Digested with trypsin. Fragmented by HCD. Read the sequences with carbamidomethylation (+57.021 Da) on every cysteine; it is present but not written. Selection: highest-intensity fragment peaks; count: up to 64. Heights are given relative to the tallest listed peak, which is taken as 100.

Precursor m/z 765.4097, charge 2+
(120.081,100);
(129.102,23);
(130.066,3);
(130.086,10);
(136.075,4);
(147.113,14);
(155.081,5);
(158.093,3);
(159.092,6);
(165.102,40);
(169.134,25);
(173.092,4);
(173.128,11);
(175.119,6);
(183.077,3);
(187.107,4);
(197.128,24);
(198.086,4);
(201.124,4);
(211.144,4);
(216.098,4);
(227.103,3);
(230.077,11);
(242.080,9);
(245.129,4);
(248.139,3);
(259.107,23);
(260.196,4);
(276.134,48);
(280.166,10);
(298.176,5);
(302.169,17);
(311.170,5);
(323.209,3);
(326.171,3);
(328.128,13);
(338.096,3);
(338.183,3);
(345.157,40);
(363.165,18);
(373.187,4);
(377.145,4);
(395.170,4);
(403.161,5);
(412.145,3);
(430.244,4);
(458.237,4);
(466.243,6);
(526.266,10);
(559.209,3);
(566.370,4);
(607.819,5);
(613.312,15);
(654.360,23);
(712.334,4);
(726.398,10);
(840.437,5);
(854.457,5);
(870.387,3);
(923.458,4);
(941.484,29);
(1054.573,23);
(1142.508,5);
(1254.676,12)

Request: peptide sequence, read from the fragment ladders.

With m/z 765.4097 and charge 2+, the precursor has a neutral mass of 1528.805 Da.

y series, read from the C-terminus, beginning at water plus a proton (19.018):
y1 175.119: +156.101 = R
y2 338.183: +163.064 = Y
y3 466.243: +128.060 = Q
y4 613.312: +147.069 = F
y5 726.398: +113.086 = L/I
y6 854.457: +128.059 = Q
y7 941.484: +87.027 = S
y8 1054.573: +113.089 = L/I
y10 1254.676: +200.103 = possibly L/I + S, or T + V (order not shown)
Interval from the last y ion to the full peptide (MH+): 275.14 = possibly F + Q, or K + M(+15.99) (order not shown)

We read the b series from the N-terminus, starting from a proton (1.007):
b2 276.134: +275.127 = possibly F + Q, or K + M(+15.99) (order not shown)
b3 363.165: +87.031 = S

b 363.165 plus y 1054.573 differs from the neutral mass plus two protons by 113.08 = L/I

The steps fix [275.127]SLLSQLFQYR, where a mass stands for residues that they leave open. Mass does not tell L from I, so L stands for either.

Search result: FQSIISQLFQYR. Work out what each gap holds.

275.127 = FQ (calculated 275.127)
Peptide mass: 1528.804 Da (calculated).

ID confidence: 99%
Assigned peaks: 175.12 y1, 338.18 y2, 466.24 y3, 613.31 y4, 726.40 y5, 854.46 y6, 941.48 y7, 1054.57 y8, 1254.68 y10, 276.13 b2, 363.17 b3, 158.09 y1-NH3, 923.46 y7-H2O, 259.11 b2-NH3, 345.16 b3-H2O, 458.24 b4-H2O, 248.14 a2, 173.13 internal-SI-CO, 198.09 internal-QS-H2O, 201.12 internal-SI, 216.10 internal-QS, 120.08 immonium F, 136.08 immonium Y